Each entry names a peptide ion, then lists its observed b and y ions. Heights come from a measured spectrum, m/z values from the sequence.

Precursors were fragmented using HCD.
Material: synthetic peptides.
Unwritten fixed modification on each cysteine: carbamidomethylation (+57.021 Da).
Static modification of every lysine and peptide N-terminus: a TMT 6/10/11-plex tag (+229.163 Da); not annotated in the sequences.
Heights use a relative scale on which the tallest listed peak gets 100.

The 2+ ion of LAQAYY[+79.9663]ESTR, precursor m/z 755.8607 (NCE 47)
175.119	100 = y1
276.167	29 = y2
343.254	88 = b1
363.199	38 = y3
414.291	67 = b2
492.241	9 = y4
542.350	78 = b3
613.387	58 = b4
735.271	4 = y5
776.450	18 = b5
898.334	3 = y6
969.371	3 = y7
1019.480	2 = b6
1168.467	1 = y9

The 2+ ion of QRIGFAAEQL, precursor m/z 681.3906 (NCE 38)
132.102	9 = y1
260.160	9 = y2
358.229	6 = b1
389.203	2 = y3
416.256	7 = b5^2
451.774	20 = b6^2
487.293	27 = b7^2
514.330	9 = b2
551.814	100 = b8^2
615.843	53 = b9^2
627.414	1 = b3
684.435	2 = b4
831.504	6 = b5
902.541	10 = b6
973.578	11 = b7
1004.552	3 = y9
1102.621	22 = b8
1230.679	2 = b9

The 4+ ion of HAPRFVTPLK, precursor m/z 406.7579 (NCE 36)
184.118	6 = b1^2
219.637	3 = b2^2
231.145	1 = b4^3
280.168	3 = b5^3
293.710	6 = y3^2
313.190	1 = b6^3
346.214	29 = b4^2
367.229	18 = b1
376.276	100 = y1
379.224	2 = b8^3
419.748	17 = b5^2
438.266	8 = b2
469.282	25 = b6^2
489.360	37 = y2
519.806	36 = b7^2
586.413	14 = y3
838.489	2 = b5